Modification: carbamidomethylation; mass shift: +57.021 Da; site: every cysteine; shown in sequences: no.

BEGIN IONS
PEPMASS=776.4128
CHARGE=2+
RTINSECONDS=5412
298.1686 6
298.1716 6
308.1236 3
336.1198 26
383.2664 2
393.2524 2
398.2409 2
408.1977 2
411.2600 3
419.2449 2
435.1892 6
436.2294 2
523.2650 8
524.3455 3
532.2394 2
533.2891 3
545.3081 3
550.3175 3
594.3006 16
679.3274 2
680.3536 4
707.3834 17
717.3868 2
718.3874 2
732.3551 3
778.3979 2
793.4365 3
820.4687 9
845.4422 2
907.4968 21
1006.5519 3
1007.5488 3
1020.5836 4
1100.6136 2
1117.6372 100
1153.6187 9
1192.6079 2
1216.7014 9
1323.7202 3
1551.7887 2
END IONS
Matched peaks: y3 +FNR = 436.2294; y4 +S = 523.2650; y5 +A = 594.3006; y6 +I = 707.3834; y7 +L = 820.4687; y8 +S = 907.4968; y9 +L = 1020.5836; y10 +P = 1117.6372; y11 +V = 1216.7014; b3 +DGY = 336.1198; b4 +V = 435.1892; b5 +P = 532.2394; b7 +LS = 732.3551; b8 +L = 845.4422; y10-NH3 = 1100.6136; y10-H2O++ = 550.3175; a3 = 308.1236; internal-PLSL = 411.2600; internal-PLSLI = 524.3455
What it could be:
1. DGYVPLSLIASFNR | 99%
PTMs: none
Monoisotopic mass: 1550.8093 Da
Mass error: +1.1 ppm
Backbone bonds with an ion: 9 of 13
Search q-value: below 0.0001
Precursor neutral mass: 1550.811 Da
Residues the ladder does not order: D1-Y3, F12-R14
Probable co-eluting peptide: VQAVFVNIFGGIMR (2+), giving b4 = 398.2409; y3 = 419.2449; y5 = 533.2891; b5 = 545.3081; y6 = 680.3536; y7 = 793.4365; y9 = 1006.5519; y10 = 1153.6187; y12 = 1323.7202

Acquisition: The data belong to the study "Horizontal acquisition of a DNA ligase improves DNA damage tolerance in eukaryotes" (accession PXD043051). The sample comes from Adineta vaga. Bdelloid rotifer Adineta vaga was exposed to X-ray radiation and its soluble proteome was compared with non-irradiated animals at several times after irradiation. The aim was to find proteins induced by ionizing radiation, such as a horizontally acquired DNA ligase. Experimental condition: material: whole animal soluble protein extract. The digesting enzyme was trypsin. Spectra from timsTOF Pro.